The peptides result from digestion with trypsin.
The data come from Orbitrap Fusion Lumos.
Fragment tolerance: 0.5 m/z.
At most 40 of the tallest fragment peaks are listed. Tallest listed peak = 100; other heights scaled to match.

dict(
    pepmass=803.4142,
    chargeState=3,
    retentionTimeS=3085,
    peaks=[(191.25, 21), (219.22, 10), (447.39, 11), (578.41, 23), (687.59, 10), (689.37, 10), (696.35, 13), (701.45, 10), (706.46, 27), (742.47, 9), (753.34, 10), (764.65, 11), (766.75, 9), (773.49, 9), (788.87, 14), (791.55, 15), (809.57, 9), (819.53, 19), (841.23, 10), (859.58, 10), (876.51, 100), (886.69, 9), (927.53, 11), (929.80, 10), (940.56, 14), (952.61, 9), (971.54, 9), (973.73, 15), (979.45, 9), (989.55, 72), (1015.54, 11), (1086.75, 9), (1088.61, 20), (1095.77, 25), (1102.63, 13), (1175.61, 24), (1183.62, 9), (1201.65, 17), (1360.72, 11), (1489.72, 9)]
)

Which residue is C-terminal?
Residue: arginine (R).

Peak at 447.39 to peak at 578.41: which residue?
The gap amounts to 131.02; the matching residue is methionine (M) at residue mass 131.04.

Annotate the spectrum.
{"y4": 447.39, "y5 +M": 578.41, "y6 +Q": 706.46, "y7 +L": 819.53, "y8 +G": 876.51, "y9 +I": 989.55, "y10 +V": 1088.61, "y11 +S": 1175.61, "y13 +GQ": 1360.72, "y14 +E": 1489.72, "y15²⁺ +K": 809.57, "y20²⁺": 1095.77, "b2 +AF": 219.22, "b7": 791.55, "y6-NH3": 689.37, "y8-NH3": 859.58, "y9-H2O": 971.54, "y20-H2O²⁺": 1086.75, "b7-H2O": 773.49, "a2": 191.25}

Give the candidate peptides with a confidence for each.
AFSEDKLKEGQSVIGLQMGTNR - very strong, 99%

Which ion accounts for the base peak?
Identity of m/z 876.51: y8 - the last 8 residues (GLQMGTNR), charge 1+.

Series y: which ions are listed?
y4, y5, y6, y7, y8, y9, y10, y11, y13, y14, y15 and y20.